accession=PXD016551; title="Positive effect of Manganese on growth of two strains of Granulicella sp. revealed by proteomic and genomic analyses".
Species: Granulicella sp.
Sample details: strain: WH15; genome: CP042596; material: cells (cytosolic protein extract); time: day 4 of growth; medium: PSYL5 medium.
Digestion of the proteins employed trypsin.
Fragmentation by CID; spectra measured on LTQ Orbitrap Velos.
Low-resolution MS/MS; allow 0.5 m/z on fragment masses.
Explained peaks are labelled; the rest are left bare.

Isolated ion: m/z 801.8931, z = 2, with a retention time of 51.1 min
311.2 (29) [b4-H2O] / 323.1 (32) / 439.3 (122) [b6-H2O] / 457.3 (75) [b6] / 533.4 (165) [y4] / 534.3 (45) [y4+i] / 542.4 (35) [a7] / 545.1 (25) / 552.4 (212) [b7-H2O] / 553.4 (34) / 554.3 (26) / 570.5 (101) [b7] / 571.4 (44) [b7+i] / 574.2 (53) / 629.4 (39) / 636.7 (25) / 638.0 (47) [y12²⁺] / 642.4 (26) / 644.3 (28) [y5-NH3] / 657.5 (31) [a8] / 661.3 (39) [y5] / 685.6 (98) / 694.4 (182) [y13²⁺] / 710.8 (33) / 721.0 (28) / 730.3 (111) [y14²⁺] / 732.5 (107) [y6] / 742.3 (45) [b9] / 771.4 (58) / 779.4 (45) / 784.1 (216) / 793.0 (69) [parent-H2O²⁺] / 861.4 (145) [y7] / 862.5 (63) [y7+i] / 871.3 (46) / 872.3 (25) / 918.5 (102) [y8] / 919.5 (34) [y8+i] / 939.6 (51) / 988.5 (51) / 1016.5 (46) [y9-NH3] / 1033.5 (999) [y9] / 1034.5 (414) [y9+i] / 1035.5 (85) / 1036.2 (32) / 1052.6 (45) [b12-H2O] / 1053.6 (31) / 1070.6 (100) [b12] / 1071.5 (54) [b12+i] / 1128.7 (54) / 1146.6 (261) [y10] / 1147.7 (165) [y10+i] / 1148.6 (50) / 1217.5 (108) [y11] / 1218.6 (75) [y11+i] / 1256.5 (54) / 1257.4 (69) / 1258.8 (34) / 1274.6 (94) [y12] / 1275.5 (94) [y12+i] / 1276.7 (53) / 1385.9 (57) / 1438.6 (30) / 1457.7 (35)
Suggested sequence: GSALGALN(deam)GEAQWEAK - 99%
PTMs: deamidation on N8 | Theoretical neutral mass: 1601.7686 Da | Intensity explained: 74% | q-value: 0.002 | Observed mass: 1601.772 Da | Order not shown by the fragments: G1-S2, W13-K16